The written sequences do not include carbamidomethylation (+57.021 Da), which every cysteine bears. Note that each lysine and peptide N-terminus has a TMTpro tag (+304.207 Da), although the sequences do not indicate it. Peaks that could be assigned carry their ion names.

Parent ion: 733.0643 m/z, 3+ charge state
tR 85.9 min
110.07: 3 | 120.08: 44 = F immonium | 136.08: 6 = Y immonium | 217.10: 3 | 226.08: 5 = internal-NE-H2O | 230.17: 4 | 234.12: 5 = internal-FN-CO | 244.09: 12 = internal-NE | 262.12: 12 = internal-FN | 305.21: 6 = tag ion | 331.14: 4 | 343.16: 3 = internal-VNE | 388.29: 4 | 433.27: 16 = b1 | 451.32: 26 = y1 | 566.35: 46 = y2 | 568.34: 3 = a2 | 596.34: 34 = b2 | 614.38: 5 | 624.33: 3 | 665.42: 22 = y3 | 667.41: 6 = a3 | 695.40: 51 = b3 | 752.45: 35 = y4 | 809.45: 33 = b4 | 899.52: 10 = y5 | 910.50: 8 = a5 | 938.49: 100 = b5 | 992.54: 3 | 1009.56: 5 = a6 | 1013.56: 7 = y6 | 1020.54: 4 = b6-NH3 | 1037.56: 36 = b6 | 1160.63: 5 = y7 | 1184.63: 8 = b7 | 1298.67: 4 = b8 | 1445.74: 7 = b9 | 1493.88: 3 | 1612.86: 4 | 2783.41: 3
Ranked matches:
1) QYVNEVFNFSVDK | firm, 99%
Monoisotopic mass: 2196.1712 Da
Mass error: -0.1 ppm
Explained intensity: 93%
Bond coverage: 12 of 12

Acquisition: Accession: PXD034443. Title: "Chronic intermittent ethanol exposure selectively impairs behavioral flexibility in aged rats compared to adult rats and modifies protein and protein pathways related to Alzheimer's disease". Sample species: Rattus norvegicus. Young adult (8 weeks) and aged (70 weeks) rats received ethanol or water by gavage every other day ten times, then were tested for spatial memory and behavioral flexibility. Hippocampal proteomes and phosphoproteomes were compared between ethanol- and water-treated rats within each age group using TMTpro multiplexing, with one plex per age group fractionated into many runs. Recorded for this sample: material: hippocampus; time: aged (70 weeks old at start); tmt mix: ethanol gavage and water gavage rats; fraction: 9. Peptides were generated by digestion with trypsin. Spectrometer: Q Exactive HF.